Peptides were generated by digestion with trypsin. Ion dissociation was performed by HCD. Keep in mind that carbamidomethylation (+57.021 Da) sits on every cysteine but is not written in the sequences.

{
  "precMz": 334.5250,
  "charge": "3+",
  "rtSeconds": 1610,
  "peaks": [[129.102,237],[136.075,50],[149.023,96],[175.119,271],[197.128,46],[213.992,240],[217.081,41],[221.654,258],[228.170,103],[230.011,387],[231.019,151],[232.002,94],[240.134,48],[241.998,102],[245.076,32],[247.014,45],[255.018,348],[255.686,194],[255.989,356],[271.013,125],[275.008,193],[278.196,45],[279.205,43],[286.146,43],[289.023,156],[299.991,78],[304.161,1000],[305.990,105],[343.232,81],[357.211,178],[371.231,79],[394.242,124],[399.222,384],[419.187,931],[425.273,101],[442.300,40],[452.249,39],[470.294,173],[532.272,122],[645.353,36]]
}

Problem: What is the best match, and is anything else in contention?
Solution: VKEIIDER
Confidence: 99%

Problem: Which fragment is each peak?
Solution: 304.161 [y2+]; 419.187 [y3+]; 175.119 [y1+]; 357.211 [b3+]; 470.294 [b4+]; 532.272 [y4+]; 228.170 [b2+]; 371.231 [int. KEI]; 286.146 [y2-H2O+]; 442.300 [a4+]; 645.353 [y5+]

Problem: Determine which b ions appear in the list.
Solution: b2, b3 and b4.

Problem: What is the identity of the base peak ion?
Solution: For m/z 304.161, the assignment is y2+: the last 2 residues (ER), charge 1+.

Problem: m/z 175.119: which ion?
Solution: Ion: y1+. m/z: 175.119. Corresponds to the last residue (R), charge 1+.

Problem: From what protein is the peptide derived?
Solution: DNA (cytosine-5)-methyltransferase 3A (DNMT3A, Q9Y6K1), residues 467 to 474.